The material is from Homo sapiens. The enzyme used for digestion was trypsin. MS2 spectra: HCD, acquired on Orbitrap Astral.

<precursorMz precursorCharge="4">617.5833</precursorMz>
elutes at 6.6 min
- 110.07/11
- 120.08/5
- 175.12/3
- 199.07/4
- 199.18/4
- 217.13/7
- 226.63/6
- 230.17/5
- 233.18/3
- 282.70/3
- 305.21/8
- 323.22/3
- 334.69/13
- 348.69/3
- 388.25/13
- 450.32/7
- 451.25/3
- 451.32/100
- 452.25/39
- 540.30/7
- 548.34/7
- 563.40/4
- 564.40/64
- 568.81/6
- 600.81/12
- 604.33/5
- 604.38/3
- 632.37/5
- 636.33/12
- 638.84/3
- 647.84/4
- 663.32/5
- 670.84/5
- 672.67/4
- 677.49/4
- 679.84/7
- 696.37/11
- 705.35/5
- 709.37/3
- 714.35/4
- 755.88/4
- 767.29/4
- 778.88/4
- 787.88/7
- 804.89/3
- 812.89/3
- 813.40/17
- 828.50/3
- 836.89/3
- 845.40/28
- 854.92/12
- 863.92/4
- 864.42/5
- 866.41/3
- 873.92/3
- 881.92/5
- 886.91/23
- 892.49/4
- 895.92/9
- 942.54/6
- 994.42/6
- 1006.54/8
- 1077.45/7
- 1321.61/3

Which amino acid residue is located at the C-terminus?
K (lysine).

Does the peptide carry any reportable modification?
Affirmative: a TMTpro tag on the N-terminus, oxidation on M1 and a TMTpro tag on K17.

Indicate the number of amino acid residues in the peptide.
A total of 17 residues.

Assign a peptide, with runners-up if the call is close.
(tmtpro)-M(ox)PFPVNHGASSEDTLLK(tmtpro) (0.99)

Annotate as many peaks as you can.
- immonium H, 110.07
- immonium F, 120.08
- y2++, 282.70
- intact tag, 305.21
- y1, 451.32
- b1, 452.25
- y2, 564.40
- b8++, 600.81
- b3-CH4SO, 632.37
- b9++, 636.33
- b10-H2O++, 670.84
- y3, 677.49
- b10++, 679.84
- b3, 696.37
- b11-H2O++, 714.35
- b12-H2O++, 778.88
- b12++, 787.88
- b5-CH4SO, 828.50
- b13-NH3++, 836.89
- b13++, 845.40
- b14-H2O++, 886.91
- b5, 892.49
- b14++, 895.92
- b6-CH4SO, 942.54
- b6, 1006.54

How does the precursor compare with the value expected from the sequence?
Since the calculated m/z is 617.5841, the error works out to -1.3 ppm.

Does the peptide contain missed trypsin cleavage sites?
No missed cleavages.

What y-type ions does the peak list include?
y1, y2 and y3.